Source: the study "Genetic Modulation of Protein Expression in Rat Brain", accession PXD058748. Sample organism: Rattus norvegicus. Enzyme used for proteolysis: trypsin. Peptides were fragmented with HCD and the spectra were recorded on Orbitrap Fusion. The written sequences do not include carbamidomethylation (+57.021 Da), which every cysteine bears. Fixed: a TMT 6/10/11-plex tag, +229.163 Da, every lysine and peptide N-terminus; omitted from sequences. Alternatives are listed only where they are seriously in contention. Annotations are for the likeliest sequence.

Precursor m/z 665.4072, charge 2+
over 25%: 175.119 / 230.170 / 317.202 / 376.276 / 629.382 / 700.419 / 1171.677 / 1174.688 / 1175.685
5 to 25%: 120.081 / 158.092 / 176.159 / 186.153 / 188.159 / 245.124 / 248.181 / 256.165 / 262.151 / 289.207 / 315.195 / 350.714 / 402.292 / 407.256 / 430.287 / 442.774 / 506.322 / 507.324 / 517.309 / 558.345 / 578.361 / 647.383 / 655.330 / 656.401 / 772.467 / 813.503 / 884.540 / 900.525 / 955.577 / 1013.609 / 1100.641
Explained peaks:
* 175.119 = y1 +R
* 262.151 = y2 +S
* 517.309 = y5 +AAL
* 772.467 = y8 +AAL
* 900.525 = y9 +Q
* 1013.609 = y10 +L
* 317.202 = b1 +S
* 430.287 = b2 +L
* 558.345 = b3 +Q
* 629.382 = b4 +A
* 700.419 = b5 +A
* 813.503 = b6 +L
* 884.540 = b7 +A
* 955.577 = b8 +A
* 158.092 = y1-NH3
* 245.124 = y2-NH3
* 289.207 = a1
* 402.292 = a2
* 656.401 = p-H2O(2+)
* 256.165 = int. AAL
* 230.170 = cleaved tag
Proposed peptide: SLQAALAALSR
Confidence: firm
Alternative assignments: nothing close
PTMs: only the fixed ones
Elemental formula: C55[13C]4H105N16[15N]O17
Matched intensity: 62%
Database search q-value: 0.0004
Species: Rattus norvegicus
Neutral mass: 1328.800 Da